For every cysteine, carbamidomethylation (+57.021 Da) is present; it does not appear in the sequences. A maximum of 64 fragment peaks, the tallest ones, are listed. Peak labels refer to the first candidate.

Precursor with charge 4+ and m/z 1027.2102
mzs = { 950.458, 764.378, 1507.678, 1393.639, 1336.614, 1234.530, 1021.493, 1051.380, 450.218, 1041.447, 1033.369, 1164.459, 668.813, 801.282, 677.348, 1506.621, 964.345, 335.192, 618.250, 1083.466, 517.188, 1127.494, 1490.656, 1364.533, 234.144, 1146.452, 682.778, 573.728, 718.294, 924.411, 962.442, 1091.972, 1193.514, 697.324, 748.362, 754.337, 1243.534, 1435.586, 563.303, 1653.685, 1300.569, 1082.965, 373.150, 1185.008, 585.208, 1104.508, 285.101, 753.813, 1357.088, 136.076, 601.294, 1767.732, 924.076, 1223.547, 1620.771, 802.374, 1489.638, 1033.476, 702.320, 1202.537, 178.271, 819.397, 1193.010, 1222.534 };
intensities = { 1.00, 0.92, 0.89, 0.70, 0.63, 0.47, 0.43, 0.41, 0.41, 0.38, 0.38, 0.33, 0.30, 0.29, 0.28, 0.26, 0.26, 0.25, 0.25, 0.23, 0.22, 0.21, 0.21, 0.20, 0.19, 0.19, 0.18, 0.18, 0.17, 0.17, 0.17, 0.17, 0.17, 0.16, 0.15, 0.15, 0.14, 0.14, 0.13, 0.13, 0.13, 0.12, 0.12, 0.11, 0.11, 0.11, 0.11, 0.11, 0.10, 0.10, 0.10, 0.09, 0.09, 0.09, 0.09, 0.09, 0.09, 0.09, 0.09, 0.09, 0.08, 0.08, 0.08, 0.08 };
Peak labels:
| m/z | ion |
|---|---|
| 234.144 | y2 +SK |
| 335.192 | y3 +T |
| 450.218 | y4 +D |
| 563.303 | y5 +I |
| 677.348 | y6 +N |
| 764.378 | y7 +S |
| 950.458 | y8 +W |
| 1021.493 | y9 +A |
| 1336.614 | y11 +PW(+31.99) |
| 668.813 | y11++ |
| 1393.639 | y12 +G |
| 697.324 | y12++ |
| 1507.678 | y13 +N |
| 754.337 | y13++ |
| 1620.771 | y14 +I |
| 962.442 | y17++ +AMT |
| 285.101 | b2 +HM(+15.99) |
| 585.208 | b5 +NAD |
| 801.282 | b7 +TD |
| 964.345 | b8 +Y |
| 1051.380 | b9 +S |
| 1164.459 | b10 +I |
| 618.250 | b11++ +A |
| 1364.533 | b12 +E |
| 682.778 | b12++ |
| 1435.586 | b13 +A |
| 718.294 | b13++ |
| 1506.621 | b14 +A |
| 753.813 | b14++ |
| 1653.685 | b15 +F |
| 1767.732 | b16 +N |
| 1041.447 | b19++ +KGE |
| 1091.972 | b20++ +T |
| 1127.494 | b21++ +A |
| 1193.010 | b22++ +M |
| 1243.534 | b23++ +T |
| 1357.088 | b25++ +IN |
| 924.076 | b26+++ +G |
| 1222.534 | y10-NH3 |
| 1490.656 | y13-NH3 |
| 802.374 | y14-NH3++ |
| 1033.369 | b9-H2O |
| 517.188 | b9-H2O++ |
| 1146.452 | b10-H2O |
| 573.728 | b10-H2O++ |
| 1082.965 | b20-H2O++ |
| 1083.466 | b20-NH3++ |
| 1234.530 | b23-H2O++ |
| 373.150 | int GPW(+31.99) |
| 136.076 | immonium Y |
| 924.411 | b26+++ 13C |
| 1193.514 | b22++ 13C |
| 1223.547 | y10-NH3 13C |
Proposed peptide: HM(+15.99)NADTDYSIAEAAFNKGETAMTINGPW(+31.99)AWSNIDTSK 0.85; alternatively something else 0.15
Precursor mass error: +0.3 ppm
Observed mass: 4104.812 Da
Residues whose order the peaks leave open: H1-M2, N3-D5, T6-D7, K17-E19, P27-W28, S36-K37

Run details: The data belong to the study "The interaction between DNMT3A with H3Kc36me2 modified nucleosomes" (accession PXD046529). Biological source: Homo sapiens. Protein digestion was performed with trypsin. Mass spectrometer used: Orbitrap Fusion Lumos.